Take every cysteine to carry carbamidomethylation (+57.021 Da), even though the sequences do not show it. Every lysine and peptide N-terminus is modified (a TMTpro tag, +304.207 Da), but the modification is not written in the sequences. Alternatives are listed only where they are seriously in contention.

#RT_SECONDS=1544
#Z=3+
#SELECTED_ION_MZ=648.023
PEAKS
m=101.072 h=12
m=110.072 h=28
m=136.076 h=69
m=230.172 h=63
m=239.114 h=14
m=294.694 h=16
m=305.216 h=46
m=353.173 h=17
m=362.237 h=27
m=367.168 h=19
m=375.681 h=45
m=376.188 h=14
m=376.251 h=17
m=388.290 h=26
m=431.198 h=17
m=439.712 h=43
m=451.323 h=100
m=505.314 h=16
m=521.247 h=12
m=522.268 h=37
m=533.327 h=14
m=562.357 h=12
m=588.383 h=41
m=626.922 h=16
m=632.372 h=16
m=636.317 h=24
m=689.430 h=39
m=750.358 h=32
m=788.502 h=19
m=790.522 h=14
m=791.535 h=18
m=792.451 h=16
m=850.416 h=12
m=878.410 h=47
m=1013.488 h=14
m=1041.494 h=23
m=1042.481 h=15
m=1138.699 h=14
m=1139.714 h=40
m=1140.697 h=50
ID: GCNNQYLVTHK
Estimated confidence: secure
Formula: C72[13C]14H138N20[15N]4O24S; Theoretical neutral mass: 1941.0388 Da; Matched intensity: 53%; Cleavages seen: 10 of 10; Residues the ladder does not order: none
Annotation: 451.323 (y1); 136.076 (immonium Y); 878.410 (b5); 305.216 (intact tag); 588.383 (y2); 689.430 (y3); 522.268 (b2); 750.358 (b4); 110.072 (immonium H); 362.237 (b1); 636.317 (b3); 1041.494 (b6); 788.502 (y4); 294.694 (y2²⁺); 239.114 (int TH); 1013.488 (a6); 101.072 (immonium Q)

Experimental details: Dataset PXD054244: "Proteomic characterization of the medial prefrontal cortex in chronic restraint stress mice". This one is from Mus musculus. Recorded for this sample: material: medial prefrontal cortex. The protease used was trypsin. Mass spectrometer: Orbitrap Fusion Lumos.